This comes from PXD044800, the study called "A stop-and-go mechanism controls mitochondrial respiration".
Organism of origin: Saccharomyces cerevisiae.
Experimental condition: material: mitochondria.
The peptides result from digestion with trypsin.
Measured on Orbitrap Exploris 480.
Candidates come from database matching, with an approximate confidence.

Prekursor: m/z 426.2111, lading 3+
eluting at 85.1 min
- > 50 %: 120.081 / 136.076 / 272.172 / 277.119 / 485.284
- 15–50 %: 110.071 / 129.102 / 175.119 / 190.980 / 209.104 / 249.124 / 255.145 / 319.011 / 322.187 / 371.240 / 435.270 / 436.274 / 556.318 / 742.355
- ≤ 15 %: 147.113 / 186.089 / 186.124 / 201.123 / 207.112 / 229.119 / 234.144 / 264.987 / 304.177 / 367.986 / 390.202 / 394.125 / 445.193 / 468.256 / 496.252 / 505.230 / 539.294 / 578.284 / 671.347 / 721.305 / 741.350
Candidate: FEIDTDANVPR
How sure: confident, 99%
Alternatives: n/a
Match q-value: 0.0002
Source protein: ATP synthase subunit gamma, mitochondrial (ATP3, P38077)
Position in protein: 230-240
Taxon: Saccharomyces cerevisiae
Order taken from the database: F1-E2
Fragment ions: y2 (272.172), imm(F) (120.081), b2 (277.119), y4 (485.284), y1 (175.119), a2 (249.124), y3 (371.240), y2-NH3 (255.145), y5 (556.318), y4-NH3 (468.256), y3 2+ (186.124), y5-NH3 (539.294), internal-ID-CO (201.123), b4 (505.230), internal-ID (229.119), y6 (671.347), internal-AN (186.089), internal-IDTD (445.193), b3 (390.202), b6 (721.305)